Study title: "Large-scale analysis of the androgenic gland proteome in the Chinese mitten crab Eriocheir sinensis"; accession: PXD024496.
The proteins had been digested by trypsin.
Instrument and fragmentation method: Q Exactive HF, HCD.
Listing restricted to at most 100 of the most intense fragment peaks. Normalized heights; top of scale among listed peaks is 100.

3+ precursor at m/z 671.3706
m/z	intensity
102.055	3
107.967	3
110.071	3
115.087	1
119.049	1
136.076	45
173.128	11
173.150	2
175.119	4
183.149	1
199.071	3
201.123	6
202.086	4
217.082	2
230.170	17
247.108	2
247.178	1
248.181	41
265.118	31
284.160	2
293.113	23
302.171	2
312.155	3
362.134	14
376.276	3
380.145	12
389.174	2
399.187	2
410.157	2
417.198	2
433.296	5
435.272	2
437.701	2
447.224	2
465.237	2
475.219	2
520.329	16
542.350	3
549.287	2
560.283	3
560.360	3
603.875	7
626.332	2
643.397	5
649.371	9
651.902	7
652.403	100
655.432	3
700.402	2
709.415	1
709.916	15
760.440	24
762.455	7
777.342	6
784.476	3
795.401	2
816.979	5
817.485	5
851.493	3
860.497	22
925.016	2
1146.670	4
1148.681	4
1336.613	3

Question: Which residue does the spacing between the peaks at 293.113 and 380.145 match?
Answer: It works out to 87.032, which fits serine (S) (residue mass 87.032).

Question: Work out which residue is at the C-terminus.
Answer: That is lysine (K).

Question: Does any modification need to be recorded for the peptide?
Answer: Affirmative: a TMT 6/10/11-plex tag on K9 and a TMT 6/10/11-plex tag on K14.

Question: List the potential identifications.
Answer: YESLTDPSK[TMT6plex]LESGK[TMT6plex]
P(correct): 0.99

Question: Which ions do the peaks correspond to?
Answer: 652.403 [y8++], 136.076 [Y immonium], 265.118 [a2+], 760.440 [y10++], 293.113 [b2+], 860.497 [y12++], 230.170 [intact tag], 520.329 [y3+], 709.916 [y9++], 362.134 [b3-H2O+], 380.145 [b3+], 173.128 [internal SL-CO], 649.371 [y4+], 762.455 [y5+], 603.875 [y7++], 201.123 [internal SL], 433.296 [y2+], 817.485 [y11++ isotope], 816.979 [y11++], 643.397 [y8-H2O++], 376.276 [y1+], 102.055 [E immonium], 784.476 [internal PSK[TMT6plex]LE], 560.360 [y6++], 851.493 [y12-H2O++], 542.350 [internal PSK[TMT6plex]], 199.071 [internal ES-H2O], 655.432 [internal PSK[TMT6plex]L], 417.198 [internal SLTD], 475.219 [b4-H2O+], 302.171 [internal SLT], 284.160 [internal SLT-H2O], 925.016 [y13++], 217.082 [internal ES]

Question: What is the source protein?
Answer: Heat shock protein 83 (I6LKT2), residues 54 to 67; it is shared, with other genes numbering 1.